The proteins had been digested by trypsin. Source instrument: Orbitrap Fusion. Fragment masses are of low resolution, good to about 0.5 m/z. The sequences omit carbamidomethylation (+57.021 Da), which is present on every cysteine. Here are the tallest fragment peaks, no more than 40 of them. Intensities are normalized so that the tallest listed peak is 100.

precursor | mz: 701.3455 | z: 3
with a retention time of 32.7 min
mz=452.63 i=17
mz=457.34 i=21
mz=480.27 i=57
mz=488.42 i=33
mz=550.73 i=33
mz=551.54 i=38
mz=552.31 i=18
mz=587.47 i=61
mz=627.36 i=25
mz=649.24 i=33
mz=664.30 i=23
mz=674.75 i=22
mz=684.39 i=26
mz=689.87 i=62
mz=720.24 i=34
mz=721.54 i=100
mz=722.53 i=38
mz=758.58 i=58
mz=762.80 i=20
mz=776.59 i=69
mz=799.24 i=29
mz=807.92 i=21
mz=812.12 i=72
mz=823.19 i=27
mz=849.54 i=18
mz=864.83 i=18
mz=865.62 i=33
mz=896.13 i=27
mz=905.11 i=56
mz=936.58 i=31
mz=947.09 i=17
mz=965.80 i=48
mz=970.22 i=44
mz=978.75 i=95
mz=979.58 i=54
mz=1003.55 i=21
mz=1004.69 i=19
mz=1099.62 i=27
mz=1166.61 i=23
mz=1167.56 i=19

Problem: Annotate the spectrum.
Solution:
m/z 480.27: y4
m/z 551.54: y5 +A
m/z 721.54: y7 +GL
m/z 849.54: y8 +Q
m/z 936.58: y9 +S
m/z 1099.62: y10 +Y
m/z 550.73: y10^2
m/z 758.58: y15^2
m/z 807.92: y16^2 +V
m/z 864.83: y17^2 +L
m/z 965.80: y19^2 +AM
m/z 488.42: b5
m/z 587.47: b6 +V
m/z 1003.55: b11
m/z 1166.61: b12 +Y
m/z 627.36: b13^2 +S
m/z 720.24: b15^2 +QG
m/z 776.59: b16^2 +L
m/z 812.12: b17^2 +A
m/z 905.11: b19^2 +DA
m/z 978.75: b20^2 +F
m/z 799.24: y16-18^2
m/z 684.39: b7-17
m/z 896.13: b19-18^2
m/z 722.53: y7 iso1
m/z 1167.56: b12 iso1

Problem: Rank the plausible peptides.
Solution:
  TAAMLVNSGSAYSQGLADAFK [0.99]